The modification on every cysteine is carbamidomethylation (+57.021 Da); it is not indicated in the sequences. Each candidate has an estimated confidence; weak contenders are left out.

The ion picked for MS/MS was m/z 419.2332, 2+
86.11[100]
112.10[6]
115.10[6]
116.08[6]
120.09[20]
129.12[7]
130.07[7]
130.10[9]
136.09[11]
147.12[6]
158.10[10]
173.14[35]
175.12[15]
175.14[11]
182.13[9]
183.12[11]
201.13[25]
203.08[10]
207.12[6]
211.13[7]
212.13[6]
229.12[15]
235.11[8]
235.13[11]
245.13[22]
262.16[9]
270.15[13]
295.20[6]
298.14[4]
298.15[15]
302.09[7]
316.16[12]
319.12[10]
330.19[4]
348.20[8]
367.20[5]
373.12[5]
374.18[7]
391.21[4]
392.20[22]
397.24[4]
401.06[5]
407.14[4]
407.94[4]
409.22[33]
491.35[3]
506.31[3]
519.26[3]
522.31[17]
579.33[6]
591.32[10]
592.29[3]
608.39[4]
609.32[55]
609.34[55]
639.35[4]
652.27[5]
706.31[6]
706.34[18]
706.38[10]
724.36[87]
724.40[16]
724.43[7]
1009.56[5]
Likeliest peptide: IDSLFSR, probability 99%
Modifications: none
Theoretical neutral mass: 836.4392 Da
Mass error: +15.1 ppm
Explained intensity: 35%
Bond coverage: 5 of 6
Taxon: Helicobacter pylori
Measured neutral mass: 836.452 Da
Annotation: y1 = 175.12, y3 = 409.22, y4 = 522.31, y5 = 609.34, y6 = 724.36, b2 = 229.12, y2-NH3 = 245.13, y3-H2O = 391.21, y3-NH3 = 392.20, y5-H2O = 591.32, y6-H2O = 706.34, b3-H2O = 298.14, imm R = 129.12

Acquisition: Sample conditions: organism: Helicobacter pylori. Proteolytic enzyme: trypsin.